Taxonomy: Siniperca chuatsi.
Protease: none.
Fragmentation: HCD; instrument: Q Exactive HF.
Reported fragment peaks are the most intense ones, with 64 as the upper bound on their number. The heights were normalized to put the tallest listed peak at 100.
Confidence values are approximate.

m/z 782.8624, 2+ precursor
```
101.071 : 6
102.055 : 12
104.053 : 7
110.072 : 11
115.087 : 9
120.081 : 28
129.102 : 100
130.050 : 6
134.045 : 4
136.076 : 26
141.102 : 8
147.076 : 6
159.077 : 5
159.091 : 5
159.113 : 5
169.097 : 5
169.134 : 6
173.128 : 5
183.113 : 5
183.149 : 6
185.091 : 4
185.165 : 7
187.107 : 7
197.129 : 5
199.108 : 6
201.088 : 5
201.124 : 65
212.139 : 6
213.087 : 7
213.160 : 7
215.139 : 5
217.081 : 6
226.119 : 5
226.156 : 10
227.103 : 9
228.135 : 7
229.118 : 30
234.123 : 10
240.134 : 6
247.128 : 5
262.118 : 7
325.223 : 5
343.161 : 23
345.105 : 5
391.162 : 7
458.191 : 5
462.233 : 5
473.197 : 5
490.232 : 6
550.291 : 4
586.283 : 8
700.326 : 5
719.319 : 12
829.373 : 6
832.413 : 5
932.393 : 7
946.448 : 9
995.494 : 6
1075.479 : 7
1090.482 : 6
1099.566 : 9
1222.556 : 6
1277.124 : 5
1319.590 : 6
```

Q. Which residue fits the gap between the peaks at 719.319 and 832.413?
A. A difference of 113.094 is observed; it matches leucine or isoleucine (L/I), residue mass 113.084.

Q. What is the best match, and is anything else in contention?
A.
1. DLNFENLKGGDDLD | secure

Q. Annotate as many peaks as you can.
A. 102.055 Imm-E, 120.081 Imm-F, 134.045 y1, 201.124 a2, 229.118 b2, 247.128 y2, 343.161 b3, 345.105 internal GGDD, 391.162 internal NFE, 462.233 a4, 473.197 b4-NH3, 490.232 b4, 719.319 y7, 829.373 b7-NH3, 832.413 y8, 946.448 y9, 1075.479 y10, 1222.556 y11

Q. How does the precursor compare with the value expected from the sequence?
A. Theory gives m/z 782.8599; the error is then +3.2 ppm.

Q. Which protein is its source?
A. creatine kinase (C7ASM1), residues 109 to 122.